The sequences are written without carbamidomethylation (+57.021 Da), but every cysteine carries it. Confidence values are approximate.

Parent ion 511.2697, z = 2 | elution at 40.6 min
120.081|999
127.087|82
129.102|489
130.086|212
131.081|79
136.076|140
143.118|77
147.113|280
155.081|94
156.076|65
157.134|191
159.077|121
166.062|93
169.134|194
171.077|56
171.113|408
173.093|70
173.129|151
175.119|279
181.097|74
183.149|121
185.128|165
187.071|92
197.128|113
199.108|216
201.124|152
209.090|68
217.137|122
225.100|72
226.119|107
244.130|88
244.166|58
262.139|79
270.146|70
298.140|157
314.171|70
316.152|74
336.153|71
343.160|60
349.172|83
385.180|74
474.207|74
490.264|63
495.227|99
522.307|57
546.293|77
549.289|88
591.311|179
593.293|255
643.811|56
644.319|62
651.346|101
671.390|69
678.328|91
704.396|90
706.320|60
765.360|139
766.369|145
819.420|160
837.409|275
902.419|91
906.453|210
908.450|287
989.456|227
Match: IAADEALYR
Probability correct: 0.99
Chemical formula: C45H72N12O15 | Precursor error: +0.8 ppm | Intensity explained: 18% | Cleavages seen: 6 of 8 | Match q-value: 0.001 | Neutral mass: 1020.525 Da
Fragment assignments:
immonium Y 136.076
a2 157.134
y1 175.119
b2 185.128
y4 522.307
y5 651.346
y6 766.369
y7 837.409
y8 908.450

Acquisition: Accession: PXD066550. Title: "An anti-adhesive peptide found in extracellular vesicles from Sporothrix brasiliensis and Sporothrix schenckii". Sample origin: Sporothrix sp. The digest was prepared with trypsin. Fragment spectra were generated by HCD and measured on Orbitrap Exploris 480.